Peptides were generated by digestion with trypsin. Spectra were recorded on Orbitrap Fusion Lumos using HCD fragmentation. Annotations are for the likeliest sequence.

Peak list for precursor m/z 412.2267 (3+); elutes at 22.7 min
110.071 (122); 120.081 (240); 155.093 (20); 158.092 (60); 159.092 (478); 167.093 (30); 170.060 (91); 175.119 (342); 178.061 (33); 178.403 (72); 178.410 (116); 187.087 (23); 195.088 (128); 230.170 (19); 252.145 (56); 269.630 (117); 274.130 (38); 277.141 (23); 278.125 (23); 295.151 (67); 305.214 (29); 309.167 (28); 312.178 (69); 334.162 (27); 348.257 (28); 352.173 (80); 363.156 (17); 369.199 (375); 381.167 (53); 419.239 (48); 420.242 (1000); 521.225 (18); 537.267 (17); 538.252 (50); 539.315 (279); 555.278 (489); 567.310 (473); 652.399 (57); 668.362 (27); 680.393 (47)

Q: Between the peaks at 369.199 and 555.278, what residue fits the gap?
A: For a gap of 186.079, the match is tryptophan (W), with residue mass 186.079.

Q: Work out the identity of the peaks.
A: y1 (175.12) | y2 (312.18) | y3 (369.20) | y4 (555.28) | y5 (668.36) | b1 (420.24) | b2 (567.31) | b3 (680.39) | y1-NH3 (158.09) | y2-NH3 (295.15) | y3-NH3 (352.17) | y4-H2O (537.27) | y4-NH3 (538.25) | y4-NH3^2 (269.63) | a2 (539.32) | a3 (652.40) | int(GH-CO) (167.09) | int(GH) (195.09) | int(WGH) (381.17) | imm H (110.07) | imm F (120.08) | imm W (159.09) | intact tag (305.21)

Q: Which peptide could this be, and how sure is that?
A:
* (+304.21)-DFIWGHR (near certain)